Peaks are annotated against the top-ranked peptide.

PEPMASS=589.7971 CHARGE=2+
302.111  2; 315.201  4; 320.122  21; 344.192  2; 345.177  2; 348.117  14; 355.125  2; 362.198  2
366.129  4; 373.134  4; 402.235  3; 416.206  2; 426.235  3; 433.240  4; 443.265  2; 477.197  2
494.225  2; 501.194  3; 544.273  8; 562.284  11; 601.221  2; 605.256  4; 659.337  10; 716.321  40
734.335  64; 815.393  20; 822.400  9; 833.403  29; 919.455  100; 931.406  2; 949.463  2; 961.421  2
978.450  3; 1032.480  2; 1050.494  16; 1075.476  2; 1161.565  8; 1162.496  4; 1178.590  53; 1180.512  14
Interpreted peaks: y3 = 315.201, y4-17 = 426.235, y4 = 443.265, internal PYTD = 477.197, internal PYTDQ = 605.256, y6 = 659.337, y7 = 822.400, y8 = 919.455, b9 = 1032.480, y9 = 1050.494, p = 1178.590
Interpretation: KMPYTDQPAK, probability 99%
PTMs: none | Theoretical neutral mass: 1177.5801 Da | Mass error: -0.4 ppm | Backbone bonds with an ion: 7 of 9 | Taxon: Homo sapiens | Measured neutral mass: 1177.580 Da

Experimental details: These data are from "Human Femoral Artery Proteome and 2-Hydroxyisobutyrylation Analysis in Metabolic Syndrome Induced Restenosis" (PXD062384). The sample under study is from Homo sapiens. Digestion protease: trypsin. The instrument was timsTOF Pro. Peaks come from MaxQuant's processed lists, in which most multiply charged fragments are given as 1+.